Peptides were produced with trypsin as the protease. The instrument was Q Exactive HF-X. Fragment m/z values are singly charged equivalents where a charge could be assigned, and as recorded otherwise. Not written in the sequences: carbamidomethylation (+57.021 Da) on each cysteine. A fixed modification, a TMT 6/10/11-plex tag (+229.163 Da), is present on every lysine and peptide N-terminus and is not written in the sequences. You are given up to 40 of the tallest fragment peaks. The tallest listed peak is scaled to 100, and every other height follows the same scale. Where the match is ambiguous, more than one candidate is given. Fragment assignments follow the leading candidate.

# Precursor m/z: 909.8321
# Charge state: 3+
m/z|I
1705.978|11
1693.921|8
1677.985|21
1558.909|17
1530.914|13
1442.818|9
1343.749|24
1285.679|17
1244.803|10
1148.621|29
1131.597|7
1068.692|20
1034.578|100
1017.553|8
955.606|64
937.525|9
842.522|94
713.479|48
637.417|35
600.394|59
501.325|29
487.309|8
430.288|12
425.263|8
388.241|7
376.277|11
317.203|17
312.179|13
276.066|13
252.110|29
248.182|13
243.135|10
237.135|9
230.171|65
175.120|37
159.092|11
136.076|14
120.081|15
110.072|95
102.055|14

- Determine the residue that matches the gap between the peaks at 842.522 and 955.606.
  Subtraction gives 113.084, which matches the residue mass of leucine or isoleucine (L/I) (113.084).

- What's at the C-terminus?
  R (arginine).

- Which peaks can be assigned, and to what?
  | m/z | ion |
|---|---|
| 175.120 | y1 |
| 312.179 | y2 |
| 425.263 | y3 |
| 637.417 | y5 |
| 937.525 | y8 |
| 1034.578 | y9 |
| 1148.621 | y10 |
| 1285.679 | y11 |
| 317.203 | b1 |
| 430.288 | b2 |
| 501.325 | b3 |
| 600.394 | b4 |
| 713.479 | b5 |
| 842.522 | b6 |
| 955.606 | b7 |
| 1068.692 | b8 |
| 1343.749 | b10 |
| 1442.818 | b11 |
| 1693.921 | b13 |
| 1017.553 | y9-NH3 |
| 1131.597 | y10-NH3 |
| 237.135 | int VH |
| 243.135 | int LE |
| 252.110 | int HN |
| 276.066 | int CD |
| 102.055 | imm E |
| 110.072 | imm H |
| 230.171 | tag ion |

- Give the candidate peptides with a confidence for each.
  #1 SIAVLELICDVHNPGQDLVIHR 0.99

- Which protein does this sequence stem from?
  General transcription factor 3C polypeptide 4 (GTF3C4, Q9UKN8), residues 85 to 106.

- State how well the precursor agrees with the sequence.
  The error is +0.2 ppm, given a calculated m/z of 909.8320.

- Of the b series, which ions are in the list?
  b1, b2, b3, b4, b5, b6, b7, b8, b10, b11 and b13.